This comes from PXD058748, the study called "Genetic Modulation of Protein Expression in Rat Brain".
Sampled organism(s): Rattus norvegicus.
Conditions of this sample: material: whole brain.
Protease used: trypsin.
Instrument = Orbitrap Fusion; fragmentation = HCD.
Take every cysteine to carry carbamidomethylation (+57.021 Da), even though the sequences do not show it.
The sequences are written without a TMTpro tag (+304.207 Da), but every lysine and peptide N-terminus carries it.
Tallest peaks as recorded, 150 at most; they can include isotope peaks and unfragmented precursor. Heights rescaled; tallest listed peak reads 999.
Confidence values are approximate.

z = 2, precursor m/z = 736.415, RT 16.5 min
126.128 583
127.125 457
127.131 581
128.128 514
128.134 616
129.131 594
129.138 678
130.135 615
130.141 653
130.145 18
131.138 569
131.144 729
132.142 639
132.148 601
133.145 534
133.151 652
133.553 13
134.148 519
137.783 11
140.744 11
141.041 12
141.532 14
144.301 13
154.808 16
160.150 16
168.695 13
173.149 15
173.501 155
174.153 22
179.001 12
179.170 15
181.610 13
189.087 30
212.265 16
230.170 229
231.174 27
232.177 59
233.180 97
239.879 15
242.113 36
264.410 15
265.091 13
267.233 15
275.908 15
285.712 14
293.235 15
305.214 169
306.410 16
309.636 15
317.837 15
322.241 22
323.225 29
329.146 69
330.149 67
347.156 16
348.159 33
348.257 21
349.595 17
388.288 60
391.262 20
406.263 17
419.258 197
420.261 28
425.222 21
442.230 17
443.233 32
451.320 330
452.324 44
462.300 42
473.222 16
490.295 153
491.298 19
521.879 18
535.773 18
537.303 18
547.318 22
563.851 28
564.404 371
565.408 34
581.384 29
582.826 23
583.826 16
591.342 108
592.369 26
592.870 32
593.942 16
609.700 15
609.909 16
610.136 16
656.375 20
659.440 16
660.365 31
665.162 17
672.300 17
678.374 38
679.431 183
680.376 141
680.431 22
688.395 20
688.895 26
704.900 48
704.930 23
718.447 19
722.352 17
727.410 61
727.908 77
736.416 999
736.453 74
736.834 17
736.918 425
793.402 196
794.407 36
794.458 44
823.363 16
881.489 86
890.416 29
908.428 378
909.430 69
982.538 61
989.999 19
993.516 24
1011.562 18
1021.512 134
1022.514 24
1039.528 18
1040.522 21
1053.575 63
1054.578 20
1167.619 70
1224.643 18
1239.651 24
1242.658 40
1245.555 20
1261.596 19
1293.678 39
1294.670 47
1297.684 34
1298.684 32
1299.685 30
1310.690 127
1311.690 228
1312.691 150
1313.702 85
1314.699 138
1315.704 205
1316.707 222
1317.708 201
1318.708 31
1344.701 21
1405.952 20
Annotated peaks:
451.320 y1 +K
564.404 y2 +I
679.431 y3 +D
794.458 y4 +D
881.489 y5 +S
982.538 y6 +T
1053.575 y7 +A
419.258 b1 +N
490.295 b2 +A
591.342 b3 +T
678.374 b4 +S
793.402 b5 +D
908.428 b6 +D
1021.512 b7 +I
660.365 b4-H2O
890.416 b6-H2O
391.262 a1
462.300 a2
993.516 a7
727.410 parent-H2O++
727.908 parent-NH3++
736.416 parent++
189.087 int(TS)
305.214 whole tag
126.128 reporter ion
127.125 reporter ion
127.131 reporter ion
128.128 reporter ion
128.134 reporter ion
129.131 reporter ion
129.138 reporter ion
130.135 reporter ion
130.141 reporter ion
130.145 reporter ion
131.138 reporter ion
131.144 reporter ion
132.142 reporter ion
132.148 reporter ion
133.145 reporter ion
133.151 reporter ion
134.148 reporter ion
420.261 b1 M+1
452.324 y1 M+1
491.298 b2 M+1
565.408 y2 M+1
680.431 y3 M+1
736.918 parent++ M+1
794.407 b5 M+1
909.430 b6 M+1
1022.514 b7 M+1
1054.578 y7 M+1
Candidate: NATSDDIK, 0.99
Elemental formula: C50[13C]14H108N12[15N]4O22
Bond coverage: 7 of 7
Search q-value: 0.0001
Protein: DnaJ homolog subfamily C member 5 (Dnajc5, P60905)
Location: 25-32
Species: Rattus norvegicus
Stretches of unproven order: none